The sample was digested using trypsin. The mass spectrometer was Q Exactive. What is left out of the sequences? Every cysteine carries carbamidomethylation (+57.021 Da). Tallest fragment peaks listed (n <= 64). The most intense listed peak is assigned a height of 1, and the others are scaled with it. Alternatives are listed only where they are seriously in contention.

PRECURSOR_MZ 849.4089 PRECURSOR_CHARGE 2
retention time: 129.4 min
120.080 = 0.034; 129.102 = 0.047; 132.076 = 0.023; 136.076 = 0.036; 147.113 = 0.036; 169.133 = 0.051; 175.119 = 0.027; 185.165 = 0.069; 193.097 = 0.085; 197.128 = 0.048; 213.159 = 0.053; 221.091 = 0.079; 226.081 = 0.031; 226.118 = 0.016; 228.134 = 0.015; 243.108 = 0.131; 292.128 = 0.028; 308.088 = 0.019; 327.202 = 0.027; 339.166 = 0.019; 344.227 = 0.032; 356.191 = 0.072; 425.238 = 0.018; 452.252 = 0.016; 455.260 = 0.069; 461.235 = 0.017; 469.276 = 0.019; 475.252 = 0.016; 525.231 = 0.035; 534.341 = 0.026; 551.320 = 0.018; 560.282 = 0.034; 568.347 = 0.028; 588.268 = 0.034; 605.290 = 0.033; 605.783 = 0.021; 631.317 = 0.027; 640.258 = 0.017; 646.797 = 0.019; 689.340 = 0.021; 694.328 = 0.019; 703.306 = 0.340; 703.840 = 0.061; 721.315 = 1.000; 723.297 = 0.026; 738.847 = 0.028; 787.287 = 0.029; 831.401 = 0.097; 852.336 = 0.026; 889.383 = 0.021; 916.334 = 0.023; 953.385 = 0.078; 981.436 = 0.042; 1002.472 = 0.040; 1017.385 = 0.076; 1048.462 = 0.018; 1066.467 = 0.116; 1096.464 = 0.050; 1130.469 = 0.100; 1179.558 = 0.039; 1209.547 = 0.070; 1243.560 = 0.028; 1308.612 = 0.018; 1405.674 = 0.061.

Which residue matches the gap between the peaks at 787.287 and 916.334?
Gap: 129.047 | Match: glutamate (E) | Residue mass: 129.043

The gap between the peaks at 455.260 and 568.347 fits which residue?
A residue mass of 113.084, that of leucine or isoleucine (L/I), matches the observed gap of 113.087.

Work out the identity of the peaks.
147.113: y_1 | 525.231: y_5 | 640.258: y_6 | 787.287: y_7 | 916.334: y_8 | 1017.385: y_9 | 1130.469: y_10 | 1243.560: y_11 | 213.159: b_2 | 327.202: b_3 | 455.260: b_4 | 568.347: b_5 | 129.102: y_1-H2O | 461.235: y_5-CH4SO | 723.297: y_7-CH4SO | 852.336: y_8-CH4SO | 953.385: y_9-CH4SO | 1066.467: y_10-CH4SO | 1179.558: y_11-CH4SO | 551.320: b_5-NH3 | 185.165: a_2

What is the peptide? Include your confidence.
VINQILTEM[Oxidation]DGM[Oxidation]SSK
Reliability: near certain, 99%
Alternative assignments: none

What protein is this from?
Transitional endoplasmic reticulum ATPase (vcp, Q7ZU99), residues 600 to 614.

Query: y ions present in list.
y1, y5, y6, y7, y8, y9, y10 and y11.

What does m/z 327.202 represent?
The peak at m/z 327.202 is the ion b_3, which here means the first 3 residues (VIN), charge 1+.